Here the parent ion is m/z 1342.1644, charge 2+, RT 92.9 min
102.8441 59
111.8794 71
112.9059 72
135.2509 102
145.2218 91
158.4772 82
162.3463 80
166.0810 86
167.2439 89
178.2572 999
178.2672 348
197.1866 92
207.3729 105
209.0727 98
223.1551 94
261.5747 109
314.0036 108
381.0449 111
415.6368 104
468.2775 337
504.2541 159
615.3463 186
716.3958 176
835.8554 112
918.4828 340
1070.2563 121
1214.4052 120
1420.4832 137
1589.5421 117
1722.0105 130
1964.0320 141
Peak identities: 468.2775 b1, 504.2541 y4, 615.3463 b2, 716.3958 b3, 918.4828 y8
Candidates, best first: {"[TMTpro]-YFTIC[Carbamidomethyl]GLQEGYEPFAVNTNR": "probable, 90%"}
Modifications: a TMTpro tag on the N-terminus and carbamidomethylation on C5; Calculated monoisotopic mass: 2682.3073 Da; Backbone bonds with an ion: 5 of 19; Taxon: Mus musculus; Observed mass: 2682.314 Da

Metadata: This sample is of Mus musculus origin. enzyme=trypsin. Precursors were fragmented using HCD; instrument: Orbitrap Fusion Lumos.